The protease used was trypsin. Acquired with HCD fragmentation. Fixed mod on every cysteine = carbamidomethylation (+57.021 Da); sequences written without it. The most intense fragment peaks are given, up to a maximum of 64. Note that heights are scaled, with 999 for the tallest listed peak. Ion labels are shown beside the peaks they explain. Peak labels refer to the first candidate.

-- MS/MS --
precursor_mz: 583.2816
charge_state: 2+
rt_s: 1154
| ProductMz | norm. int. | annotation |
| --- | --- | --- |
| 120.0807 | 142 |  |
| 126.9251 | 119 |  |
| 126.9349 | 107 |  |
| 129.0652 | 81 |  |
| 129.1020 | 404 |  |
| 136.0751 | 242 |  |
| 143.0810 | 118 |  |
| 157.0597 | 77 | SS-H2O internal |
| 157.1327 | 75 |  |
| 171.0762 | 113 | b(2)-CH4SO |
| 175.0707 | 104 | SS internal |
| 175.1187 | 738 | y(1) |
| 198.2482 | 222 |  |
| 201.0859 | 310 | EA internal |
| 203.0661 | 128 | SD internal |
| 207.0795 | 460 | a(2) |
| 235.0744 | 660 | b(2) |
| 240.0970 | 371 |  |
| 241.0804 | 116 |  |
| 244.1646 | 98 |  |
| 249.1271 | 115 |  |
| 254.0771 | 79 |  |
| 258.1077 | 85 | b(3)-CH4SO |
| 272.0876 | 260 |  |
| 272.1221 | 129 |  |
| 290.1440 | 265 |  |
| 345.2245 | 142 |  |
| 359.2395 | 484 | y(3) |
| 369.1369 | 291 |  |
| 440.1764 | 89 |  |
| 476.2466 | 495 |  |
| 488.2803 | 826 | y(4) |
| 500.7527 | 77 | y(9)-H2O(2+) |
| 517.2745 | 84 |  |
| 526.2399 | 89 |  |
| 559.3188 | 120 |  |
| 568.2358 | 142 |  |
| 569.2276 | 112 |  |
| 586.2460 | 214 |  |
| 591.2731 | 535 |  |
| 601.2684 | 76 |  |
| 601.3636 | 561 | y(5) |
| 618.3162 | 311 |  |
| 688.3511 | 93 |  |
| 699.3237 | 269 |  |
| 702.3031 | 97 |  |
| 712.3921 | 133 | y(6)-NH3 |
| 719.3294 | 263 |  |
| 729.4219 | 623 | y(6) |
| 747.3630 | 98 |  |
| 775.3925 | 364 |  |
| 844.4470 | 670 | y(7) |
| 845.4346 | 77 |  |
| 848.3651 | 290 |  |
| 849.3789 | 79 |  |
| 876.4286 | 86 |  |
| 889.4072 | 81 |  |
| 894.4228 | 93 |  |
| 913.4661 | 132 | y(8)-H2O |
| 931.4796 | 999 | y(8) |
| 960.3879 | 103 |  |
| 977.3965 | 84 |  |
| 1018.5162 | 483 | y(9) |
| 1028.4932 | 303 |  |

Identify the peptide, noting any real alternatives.
M[Oxidation]SSDQIEALR
ID confidence: 99%
Likely co-fragmented peptide: QQEAELAEEQDSVDR (3+, m/z 582.93): 290.1440 -> y(2), 476.2466 -> y(4), 586.2460 -> b(5), 591.2731 -> y(5), 699.3237 -> b(6), 719.3294 -> y(6), 848.3651 -> y(7)